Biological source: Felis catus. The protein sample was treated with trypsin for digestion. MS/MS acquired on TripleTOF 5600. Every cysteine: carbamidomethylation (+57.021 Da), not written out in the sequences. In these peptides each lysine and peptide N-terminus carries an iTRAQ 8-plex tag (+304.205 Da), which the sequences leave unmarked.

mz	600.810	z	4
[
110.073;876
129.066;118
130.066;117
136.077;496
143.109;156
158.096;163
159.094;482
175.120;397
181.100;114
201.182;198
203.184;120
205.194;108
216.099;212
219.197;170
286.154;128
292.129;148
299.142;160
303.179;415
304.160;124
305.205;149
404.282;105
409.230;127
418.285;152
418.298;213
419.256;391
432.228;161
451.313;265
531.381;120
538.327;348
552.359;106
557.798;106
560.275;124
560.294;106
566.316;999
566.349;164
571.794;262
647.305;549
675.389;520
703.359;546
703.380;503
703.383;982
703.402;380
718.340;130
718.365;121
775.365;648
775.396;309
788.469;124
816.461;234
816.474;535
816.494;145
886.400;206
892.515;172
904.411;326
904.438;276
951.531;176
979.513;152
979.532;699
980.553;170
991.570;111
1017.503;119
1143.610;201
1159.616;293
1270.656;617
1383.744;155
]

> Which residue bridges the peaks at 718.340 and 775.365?
For a gap of 57.025, the match is glycine (G), with residue mass 57.021.

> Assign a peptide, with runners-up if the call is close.
NFHIYYQLLEGASQEQR (confidence 0.99)

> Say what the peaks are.
  175.12 y1+
  303.18 y2+
  432.23 y3+
  560.28 y4+
  647.31 y5+
  718.34 y6+
  775.37 y7+
  904.41 y8+
  1017.50 y9+
  419.26 b1+
  566.32 b2+
  703.38 b3+
  816.46 b4+
  979.53 b5+
  571.79 b6++
  1270.66 b7+
  1383.74 b8+
  158.10 y1-NH3+
  286.15 y2-NH3+
  886.40 y8-H2O+
  538.33 a2+
  675.39 a3+
  788.47 a4+
  951.53 a5+
  129.07 internal-GA
  216.10 internal-SQ
  292.13 internal-YQ
  110.07 Imm-H
  136.08 Imm-Y

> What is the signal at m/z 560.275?
For m/z 560.275, the assignment is y4+: the last 4 residues (QEQR), charge 1+.

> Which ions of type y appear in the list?
y1, y2, y3, y4, y5, y6, y7, y8 and y9.

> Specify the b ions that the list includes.
b1, b2, b3, b4, b5, b6, b7 and b8.